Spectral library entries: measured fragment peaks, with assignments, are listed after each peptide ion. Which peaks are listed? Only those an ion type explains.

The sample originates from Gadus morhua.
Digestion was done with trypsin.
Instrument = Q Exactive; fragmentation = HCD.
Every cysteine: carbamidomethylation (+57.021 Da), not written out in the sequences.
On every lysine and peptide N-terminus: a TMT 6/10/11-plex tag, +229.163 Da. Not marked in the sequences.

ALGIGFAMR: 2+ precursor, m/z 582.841
112.087/9[Imm-R-NH3]  120.081/58[Imm-F]  158.092/23[y1-NH3]  175.090/8[int AM-CO]  175.119/86[y1]  203.085/7[int AM]  230.170/84[whole tag]  273.212/31[a1]
276.134/10[int GFA]  289.133/29[y2-NH3]  301.207/56[b1]  306.160/8[y2]  360.170/15[y3-NH3]  377.197/7[y3]  386.296/10[a2]  414.291/33[b2]
471.313/58[b3]  564.260/7[y5-NH3]  641.418/100[b5]  694.371/7[y6]  734.366/7[y7-NH3]  751.392/39[y7]  760.491/27[a6]  788.487/67[b6]
831.528/7[a7]  859.524/43[b7]  864.475/41[y8]
P(correct): 99%

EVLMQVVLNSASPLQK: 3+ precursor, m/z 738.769
183.149/10[int PL-CO]  202.082/7[int NS]  211.144/6[int PL]  213.160/3[int VL]  228.134/5[int QV]  230.170/23[whole tag]  260.106/8[int MQ]  297.155/6[int LNS-H2O]
315.166/3[int LNS]  339.202/4[int PLQ]  357.739/10[y4 2+]  359.212/7[b1]  376.275/32[y1]  430.286/2[a2]  458.281/16[b2]  486.323/2[y2-H2O]
487.307/8[y2-NH3]  504.334/38[y2]  571.365/55[b3]  617.418/14[y3]  702.405/38[b4]  714.471/73[y4]  801.503/35[y5]  802.468/7[a5]
830.464/100[b5]  872.540/11[y6]  901.537/5[a6]  929.532/59[b6]  959.571/10[y7]  1028.600/29[b7]  1055.604/3[y8-H2O]  1056.589/4[y8-NH3]
1073.614/11[y8]  1141.684/5[b8]  1169.674/3[y9-NH3]  1186.699/4[y9]
P(correct): 99%